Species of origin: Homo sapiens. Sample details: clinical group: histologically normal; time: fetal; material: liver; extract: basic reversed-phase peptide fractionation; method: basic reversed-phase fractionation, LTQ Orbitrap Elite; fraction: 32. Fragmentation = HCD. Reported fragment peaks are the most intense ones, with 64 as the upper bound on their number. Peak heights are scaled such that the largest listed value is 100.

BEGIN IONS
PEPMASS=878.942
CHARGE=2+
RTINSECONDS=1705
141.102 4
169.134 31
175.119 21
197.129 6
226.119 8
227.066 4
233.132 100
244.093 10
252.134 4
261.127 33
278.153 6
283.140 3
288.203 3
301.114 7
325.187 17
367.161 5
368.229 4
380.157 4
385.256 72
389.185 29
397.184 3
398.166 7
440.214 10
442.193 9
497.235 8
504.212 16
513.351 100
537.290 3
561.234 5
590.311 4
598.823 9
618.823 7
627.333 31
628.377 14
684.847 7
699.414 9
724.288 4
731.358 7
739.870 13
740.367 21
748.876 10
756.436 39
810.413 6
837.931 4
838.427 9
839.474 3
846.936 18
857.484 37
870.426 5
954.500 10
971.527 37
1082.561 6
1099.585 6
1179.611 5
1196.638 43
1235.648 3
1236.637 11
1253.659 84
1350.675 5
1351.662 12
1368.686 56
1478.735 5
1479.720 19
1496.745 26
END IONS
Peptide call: M(ox)IQDGPQNTGADKPLR
Probability correct: 99%
PTMs: oxidation on M1; Molecular formula: C72H121N23O26S; Explained intensity: 91%; Backbone bonds with an ion: 14 of 15; Protein: Far upstream element-binding protein 1 (FUBP1, Q96AE4); Position in protein: 221-236; Organism: Homo sapiens; Neutral mass: 1755.869 Da; Order taken from the database: M1-I2
Marked peaks: 175.119: y1; 197.129: b2-CH4SO; 226.119: internal-PQ; 233.132: a2; 244.093: internal-QD; 261.127: b2; 283.140: internal-GPQ; 288.203: y2; 301.114: internal-QDG; 325.187: b3-CH4SO; 368.229: y3-NH3; 385.256: y3; 389.185: b3; 397.184: internal-GPQN; 398.166: internal-QDGP; 440.214: b4-CH4SO; 497.235: b5-CH4SO; 504.212: b4; 513.351: y4; 561.234: b5; 590.311: y11-NH3 2+; 598.823: y11 2+; 618.823: y12-NH3 2+; 627.333: y12 2+; 628.377: y5; 684.847: y13 2+; 699.414: y6; 739.870: y14-H2O 2+; 740.367: y14-NH3 2+; 748.876: y14 2+; 756.436: y7; 839.474: y8-H2O; 846.936: precursor-CH4SO 2+; 857.484: y8; 870.426: precursor-NH3 2+; 954.500: y9-NH3; 971.527: y9; 1082.561: y10-NH3; 1099.585: y10; 1179.611: y11-NH3; 1196.638: y11; 1235.648: y12-H2O; 1236.637: y12-NH3; 1253.659: y12; 1350.675: y13-H2O; 1351.662: y13-NH3; 1368.686: y13; 1478.735: y14-H2O; 1479.720: y14-NH3; 1496.745: y14